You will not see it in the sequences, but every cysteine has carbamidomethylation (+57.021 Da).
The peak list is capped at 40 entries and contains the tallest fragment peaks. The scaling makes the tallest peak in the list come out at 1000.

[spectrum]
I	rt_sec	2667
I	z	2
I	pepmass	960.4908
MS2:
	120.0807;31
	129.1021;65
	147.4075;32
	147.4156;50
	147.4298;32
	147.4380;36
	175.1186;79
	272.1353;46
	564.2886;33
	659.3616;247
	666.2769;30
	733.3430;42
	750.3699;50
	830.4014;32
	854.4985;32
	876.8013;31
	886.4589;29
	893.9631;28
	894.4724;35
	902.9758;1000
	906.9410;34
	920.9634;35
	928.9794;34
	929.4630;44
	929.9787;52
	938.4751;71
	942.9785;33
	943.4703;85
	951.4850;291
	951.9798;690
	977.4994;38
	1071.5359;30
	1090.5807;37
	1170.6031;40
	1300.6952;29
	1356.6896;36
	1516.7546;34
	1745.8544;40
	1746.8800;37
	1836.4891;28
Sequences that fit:
  DTGLSEARIQVWFQNR, probability 99%
Molecular formula: C84H130N26O26
Monoisotopic mass: 1918.9650 Da
Precursor error: +1.1 ppm
Cleavages seen: 8 of 15
Precursor neutral mass: 1918.967 Da
Stretches of unproven order: T2-E6, A7-R8, F13-N15
Fragment ions:
| m/z | ion |
|---|---|
| 175.1186 | y(1) |
| 564.2886 | y(4) |
| 750.3699 | y(5) |
| 977.4994 | y(7) |
| 1090.5807 | y(8) |
| 659.3616 | y(10) 2+ |
| 902.9758 | y(15) 2+ |
| 830.4014 | b(8) |
| 943.4703 | b(9) |
| 1071.5359 | b(10) |
| 1170.6031 | b(11) |
| 1356.6896 | b(12) |
| 1745.8544 | b(15) |
| 272.1353 | y(2)-NH3 |
| 733.3430 | y(5)-NH3 |
| 1300.6952 | y(10)-NH3 |
| 1516.7546 | y(12)-NH3 |
| 893.9631 | y(15)-H2O 2+ |
| 894.4724 | y(15)-NH3 2+ |
| 951.4850 | prec-H2O 2+ |
| 951.9798 | prec-NH3 2+ |
| 120.0807 | immonium F |

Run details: Experimental condition: run type: standard. Fragmentation: HCD. Origin: chemical peptide synthesis.